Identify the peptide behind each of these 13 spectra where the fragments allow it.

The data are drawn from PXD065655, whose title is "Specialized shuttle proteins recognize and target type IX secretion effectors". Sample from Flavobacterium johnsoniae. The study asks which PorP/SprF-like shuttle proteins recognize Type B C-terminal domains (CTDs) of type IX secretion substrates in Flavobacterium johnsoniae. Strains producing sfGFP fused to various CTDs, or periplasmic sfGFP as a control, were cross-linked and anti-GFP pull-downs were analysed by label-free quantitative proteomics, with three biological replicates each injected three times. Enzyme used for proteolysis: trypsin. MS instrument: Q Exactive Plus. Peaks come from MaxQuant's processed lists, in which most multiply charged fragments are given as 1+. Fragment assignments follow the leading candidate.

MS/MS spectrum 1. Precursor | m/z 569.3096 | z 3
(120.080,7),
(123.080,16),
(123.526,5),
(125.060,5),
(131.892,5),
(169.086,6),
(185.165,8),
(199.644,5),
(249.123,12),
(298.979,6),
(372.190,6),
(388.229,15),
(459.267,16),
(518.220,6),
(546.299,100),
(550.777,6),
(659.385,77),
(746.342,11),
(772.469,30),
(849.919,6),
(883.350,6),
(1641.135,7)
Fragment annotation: 388.229 y(4)+; 459.267 y(5)+; 546.299 y(6)+; 659.385 y(7)+; 772.469 y(8)+; 372.190 b(3)-H2O+; 746.342 b(7)-H2O+; 249.123 a(2)+; 120.080 imm F
Peptide: EFLDSATAVILSAAAAR
Conf.: 0.90
Mods: none
Neutral mass: 1704.907 Da

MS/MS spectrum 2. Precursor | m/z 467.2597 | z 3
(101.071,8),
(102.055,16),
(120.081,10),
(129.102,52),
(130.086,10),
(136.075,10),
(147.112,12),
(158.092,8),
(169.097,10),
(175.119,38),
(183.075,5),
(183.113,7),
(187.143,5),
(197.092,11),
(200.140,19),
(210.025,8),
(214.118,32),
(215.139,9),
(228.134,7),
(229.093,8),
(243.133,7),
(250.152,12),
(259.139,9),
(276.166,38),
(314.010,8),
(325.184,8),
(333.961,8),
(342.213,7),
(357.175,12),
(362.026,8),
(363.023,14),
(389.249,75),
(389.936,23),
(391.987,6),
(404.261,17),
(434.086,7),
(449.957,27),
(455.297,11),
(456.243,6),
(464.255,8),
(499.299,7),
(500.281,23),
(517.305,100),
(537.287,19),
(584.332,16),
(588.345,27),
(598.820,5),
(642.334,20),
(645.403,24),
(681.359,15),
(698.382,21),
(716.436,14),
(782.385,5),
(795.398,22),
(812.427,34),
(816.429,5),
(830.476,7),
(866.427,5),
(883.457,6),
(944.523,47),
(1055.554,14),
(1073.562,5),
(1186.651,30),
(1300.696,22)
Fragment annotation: 147.112 y(1)+; 404.261 y(3)+; 645.403 y(5)+; 716.436 y(6)+; 830.476 y(7)+; 944.523 y(8)+; 1073.562 y(9)+; 537.287 y(9)++; 1186.651 y(10)+; 1300.696 y(11)+; 214.118 b(2)+; 456.243 b(4)+; 129.102 y(1)-H2O+; 130.086 y(1)-NH3+; 464.255 y(8)-NH3++; 1055.554 y(9)-H2O+; 642.334 y(11)-NH3++; 197.092 b(2)-NH3+; 357.175 internal NLE; 499.299 internal QITR; 101.071 imm Q; 102.055 imm E
Peptide: VNLENNAQITRK
Conf.: 0.99
Mods: none
Protein's organism: Flavobacterium johnsoniae
Neutral mass: 1398.757 Da

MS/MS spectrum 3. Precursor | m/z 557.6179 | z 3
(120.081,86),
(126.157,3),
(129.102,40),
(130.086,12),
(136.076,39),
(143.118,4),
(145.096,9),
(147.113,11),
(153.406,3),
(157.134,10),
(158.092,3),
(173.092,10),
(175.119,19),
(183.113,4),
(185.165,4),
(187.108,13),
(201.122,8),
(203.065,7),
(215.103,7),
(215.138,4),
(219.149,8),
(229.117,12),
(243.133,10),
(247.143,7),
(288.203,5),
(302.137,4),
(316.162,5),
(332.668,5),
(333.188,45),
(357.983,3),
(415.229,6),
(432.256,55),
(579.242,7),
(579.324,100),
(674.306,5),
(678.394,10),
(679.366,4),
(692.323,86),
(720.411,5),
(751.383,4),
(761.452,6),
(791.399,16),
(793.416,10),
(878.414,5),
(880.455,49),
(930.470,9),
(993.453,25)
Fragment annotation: 175.119 y(1)+; 333.188 y(3)+; 432.256 y(4)+; 579.324 y(5)+; 678.394 y(6)+; 793.416 y(7)+; 880.455 y(8)+; 579.242 b(5)+; 692.323 b(6)+; 791.399 b(7)+; 993.453 b(9)+; 158.092 y(1)-NH3+; 316.162 y(3)-NH3+; 415.229 y(4)-NH3+; 187.108 internal VS; 201.122 internal DL-CO; 203.065 internal SD; 215.103 internal DV; 219.149 internal VF-CO; 229.117 internal DL; 247.143 internal VF; 302.137 internal VSD; 120.081 imm F; 136.076 imm Y
Peptide: DGKYDLVSDVFVGTR
Conf.: 0.99
Mods: none
Protein's organism: Flavobacterium johnsoniae
Neutral mass: 1669.832 Da

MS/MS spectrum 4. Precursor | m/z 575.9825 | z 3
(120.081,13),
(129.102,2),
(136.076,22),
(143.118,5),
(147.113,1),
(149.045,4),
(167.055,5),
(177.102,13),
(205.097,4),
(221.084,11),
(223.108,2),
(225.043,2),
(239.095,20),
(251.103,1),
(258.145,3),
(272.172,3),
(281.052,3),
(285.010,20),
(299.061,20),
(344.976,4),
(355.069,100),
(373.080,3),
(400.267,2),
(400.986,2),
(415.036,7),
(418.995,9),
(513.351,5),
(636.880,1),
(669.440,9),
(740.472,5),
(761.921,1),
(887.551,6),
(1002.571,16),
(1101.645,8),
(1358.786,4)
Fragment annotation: 272.172 y(2)+; 400.267 y(3)+; 513.351 y(4)+; 669.440 y(6)+; 740.472 y(7)+; 887.551 y(8)+; 1002.571 y(9)+; 1101.645 y(10)+; 1358.786 y(13)+; 205.097 b(2)+; 177.102 a(2)+; 258.145 internal SGL; 120.081 imm F; 136.076 imm Y
Peptide: GFYSGLVDFAGVIKPR
Conf.: 0.99
Mods: none
Protein's organism: Flavobacterium johnsoniae
Neutral mass: 1724.926 Da

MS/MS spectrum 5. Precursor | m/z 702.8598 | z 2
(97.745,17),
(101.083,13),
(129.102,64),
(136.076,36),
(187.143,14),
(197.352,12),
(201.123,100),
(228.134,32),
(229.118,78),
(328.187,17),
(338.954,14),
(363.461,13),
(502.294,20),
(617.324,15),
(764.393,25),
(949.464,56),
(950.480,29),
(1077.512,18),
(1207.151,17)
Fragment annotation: 502.294 y(5)+; 617.324 y(6)+; 764.393 y(7)+; 949.464 y(9)+; 1077.512 y(10)+; 229.118 b(2)+; 328.187 b(3)+; 129.102 y(1)-H2O+; 201.123 a(2)+; 228.134 internal VQ
Peptide: DIVQGQFDNGLAK
Conf.: 0.99
Mods: none
Protein's organism: Flavobacterium johnsoniae
Neutral mass: 1403.705 Da

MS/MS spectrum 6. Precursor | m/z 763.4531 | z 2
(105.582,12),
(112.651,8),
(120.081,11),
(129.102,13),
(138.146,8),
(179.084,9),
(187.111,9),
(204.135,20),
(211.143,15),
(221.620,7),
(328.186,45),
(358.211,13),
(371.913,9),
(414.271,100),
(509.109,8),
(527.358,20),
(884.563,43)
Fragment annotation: 204.135 y(2)+; 414.271 y(4)+; 527.358 y(5)+; 884.563 y(8)+; 328.186 b(3)+; 129.102 y(1)-H2O+; 187.111 a(2)+; 211.143 internal IP; 358.211 internal PFI; 120.081 imm F
Peptide: VDIVTNPFIIPIGK
Conf.: 0.90
Mods: none
Protein's organism: Flavobacterium johnsoniae
Neutral mass: 1524.892 Da

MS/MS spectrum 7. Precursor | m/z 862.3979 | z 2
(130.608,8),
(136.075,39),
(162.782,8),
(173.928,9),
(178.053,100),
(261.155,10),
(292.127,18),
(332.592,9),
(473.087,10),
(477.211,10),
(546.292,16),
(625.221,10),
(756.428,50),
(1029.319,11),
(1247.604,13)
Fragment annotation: 261.155 y(2)+; 546.292 y(5)+; 756.428 y(7)+; 1247.604 y(11)+; 292.127 b(2)+; 477.211 b(4)+; 136.075 imm Y
Peptide: YQNASQM(ox)EPIGDLNK
Conf.: 0.90
Mods: oxidation on M7
Neutral mass: 1722.781 Da

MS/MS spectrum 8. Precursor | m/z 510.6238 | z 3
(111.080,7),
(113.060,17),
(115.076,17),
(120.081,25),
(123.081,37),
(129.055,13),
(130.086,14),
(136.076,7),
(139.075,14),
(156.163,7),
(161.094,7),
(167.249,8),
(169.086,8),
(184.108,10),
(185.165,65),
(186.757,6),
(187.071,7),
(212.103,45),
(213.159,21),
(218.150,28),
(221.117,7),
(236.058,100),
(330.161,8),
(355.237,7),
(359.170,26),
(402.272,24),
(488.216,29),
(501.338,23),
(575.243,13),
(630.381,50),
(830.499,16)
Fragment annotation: 218.150 y(2)+; 402.272 y(4)+; 501.338 y(5)+; 630.381 y(6)+; 830.499 y(8)+; 213.159 b(2)+; 130.086 y(1)-NH3+; 185.165 a(2)+; 355.237 internal VALA; 359.170 internal PNF; 488.216 internal PNFE; 575.243 internal PNFES; 120.081 imm F
Peptide: VLPNFESLEVALAK
Conf.: 0.90
Mods: none
Neutral mass: 1528.850 Da

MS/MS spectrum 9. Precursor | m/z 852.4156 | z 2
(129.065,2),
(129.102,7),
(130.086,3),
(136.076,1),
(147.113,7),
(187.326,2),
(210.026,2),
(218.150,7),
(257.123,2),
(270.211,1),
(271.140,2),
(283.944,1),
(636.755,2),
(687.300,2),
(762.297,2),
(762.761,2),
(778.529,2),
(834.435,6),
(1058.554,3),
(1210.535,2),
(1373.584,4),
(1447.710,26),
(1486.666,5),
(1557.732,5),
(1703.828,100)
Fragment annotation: 147.113 y(1)+; 218.150 y(2)+; 1447.710 y(12)+; 129.065 b(2)+; 257.123 b(3)+; 1210.535 b(11)+; 1373.584 b(12)+; 687.300 b(12)++; 1486.666 b(13)+; 1557.732 b(14)+; 129.102 y(1)-H2O+; 130.086 y(1)-NH3+; 1703.828 parent+; 136.076 imm Y
Peptide: AGQPTDERPEEYLAK
Conf.: 0.90
Mods: none
Protein's organism: Flavobacterium johnsoniae
Neutral mass: 1702.817 Da

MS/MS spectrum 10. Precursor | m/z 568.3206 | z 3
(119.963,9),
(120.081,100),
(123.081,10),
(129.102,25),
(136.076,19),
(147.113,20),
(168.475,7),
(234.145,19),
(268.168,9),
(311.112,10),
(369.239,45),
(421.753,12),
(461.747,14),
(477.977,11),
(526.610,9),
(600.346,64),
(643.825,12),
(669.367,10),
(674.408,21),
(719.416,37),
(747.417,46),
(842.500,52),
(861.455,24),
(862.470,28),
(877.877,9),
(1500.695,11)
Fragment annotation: 147.113 y(1)+; 234.145 y(2)+; 674.408 y(6)+; 842.500 y(8)+; 421.753 y(8)++; 600.346 b(6)+; 747.417 b(7)+; 861.455 b(8)+; 129.102 y(1)-H2O+; 719.416 a(7)+; 268.168 internal PAV; 120.081 imm F
Peptide: RSVISGFNPAVLLDSK
Conf.: 0.90
Mods: none
Neutral mass: 1701.940 Da

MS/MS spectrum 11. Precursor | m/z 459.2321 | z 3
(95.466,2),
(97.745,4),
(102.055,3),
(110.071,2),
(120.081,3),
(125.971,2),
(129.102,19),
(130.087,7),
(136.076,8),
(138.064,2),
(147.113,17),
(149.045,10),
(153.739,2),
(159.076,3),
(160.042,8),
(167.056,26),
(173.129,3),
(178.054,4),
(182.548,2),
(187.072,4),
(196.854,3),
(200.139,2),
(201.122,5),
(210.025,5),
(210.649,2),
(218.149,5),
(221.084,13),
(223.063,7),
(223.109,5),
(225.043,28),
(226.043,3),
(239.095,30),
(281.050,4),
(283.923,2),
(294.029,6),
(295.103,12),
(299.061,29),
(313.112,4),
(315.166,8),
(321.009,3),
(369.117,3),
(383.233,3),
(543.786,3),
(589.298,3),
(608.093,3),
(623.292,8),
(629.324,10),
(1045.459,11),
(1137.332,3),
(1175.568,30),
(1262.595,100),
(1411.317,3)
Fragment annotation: 147.113 y(1)+; 218.149 y(2)+; 1175.568 y(10)+; 1262.595 y(11)+; 201.122 b(2)+; 315.166 b(3)+; 129.102 y(1)-H2O+; 130.087 y(1)-NH3+; 200.139 y(2)-H2O+; 623.292 y(11)-NH3++; 173.129 a(2)+; 102.055 imm E
Peptide: LSNDRVTEENAK
Conf.: 0.90
Mods: none
Neutral mass: 1374.674 Da

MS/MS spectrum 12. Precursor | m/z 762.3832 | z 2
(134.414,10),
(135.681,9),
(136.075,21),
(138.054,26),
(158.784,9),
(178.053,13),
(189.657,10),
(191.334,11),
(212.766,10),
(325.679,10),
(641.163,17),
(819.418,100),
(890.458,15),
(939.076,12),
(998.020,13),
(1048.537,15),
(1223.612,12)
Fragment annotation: 819.418 y(7)+; 890.458 y(8)+; 1048.537 y(10)+; 136.075 imm Y
Peptide: TSLSSSAAPPVESYK
Conf.: 0.60
Neutral mass: 1522.752 Da

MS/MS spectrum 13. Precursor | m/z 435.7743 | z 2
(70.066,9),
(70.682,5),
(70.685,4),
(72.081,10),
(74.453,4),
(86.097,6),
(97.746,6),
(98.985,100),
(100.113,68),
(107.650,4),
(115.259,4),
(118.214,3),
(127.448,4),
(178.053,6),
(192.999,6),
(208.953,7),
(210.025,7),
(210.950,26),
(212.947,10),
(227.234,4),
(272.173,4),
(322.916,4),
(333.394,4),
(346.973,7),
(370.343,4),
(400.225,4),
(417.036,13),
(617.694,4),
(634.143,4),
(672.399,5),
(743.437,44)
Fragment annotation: no assignments
Peptide: none found
Neutral mass: 869.534 Da